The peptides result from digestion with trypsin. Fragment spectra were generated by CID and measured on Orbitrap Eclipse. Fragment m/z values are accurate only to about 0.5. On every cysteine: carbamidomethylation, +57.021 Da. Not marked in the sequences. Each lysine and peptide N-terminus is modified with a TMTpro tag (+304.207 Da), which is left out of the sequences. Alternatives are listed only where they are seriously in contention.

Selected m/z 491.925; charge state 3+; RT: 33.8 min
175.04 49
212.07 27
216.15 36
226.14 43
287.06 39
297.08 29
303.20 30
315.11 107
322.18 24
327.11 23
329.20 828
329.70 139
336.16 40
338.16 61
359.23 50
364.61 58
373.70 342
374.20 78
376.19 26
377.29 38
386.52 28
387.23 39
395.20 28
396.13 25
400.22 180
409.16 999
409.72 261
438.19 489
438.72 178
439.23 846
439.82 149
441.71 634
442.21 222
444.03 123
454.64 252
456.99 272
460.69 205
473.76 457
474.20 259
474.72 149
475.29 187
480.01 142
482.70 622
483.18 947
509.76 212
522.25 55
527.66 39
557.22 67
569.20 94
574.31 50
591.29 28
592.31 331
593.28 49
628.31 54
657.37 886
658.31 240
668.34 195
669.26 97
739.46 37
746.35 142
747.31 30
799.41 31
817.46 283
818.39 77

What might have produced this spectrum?
GETPGAPEQQR (0.99)

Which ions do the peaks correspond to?
175.04 -> y1, 303.20 -> y2, 657.37 -> y5, 329.20 -> y5(2+), 441.71 -> y8(2+), 592.31 -> b3, 746.35 -> b5, 373.70 -> b5(2+), 817.46 -> b6, 409.16 -> b6(2+), 522.25 -> b8(2+), 574.31 -> b3-18, 799.41 -> b6-18, 400.22 -> b6-18(2+), 593.28 -> b3 isotope, 658.31 -> y5 isotope, 747.31 -> b5 isotope, 818.39 -> b6 isotope

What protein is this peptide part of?
Cyclic pyranopterin monophosphate synthase (moaC, A0A291Q9M5), residues 7 to 17.

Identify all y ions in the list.
y1, y2, y5 and y8.

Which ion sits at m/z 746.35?
The ion b5 accounts for m/z 746.35: the first 5 residues (GETPG), charge 1+.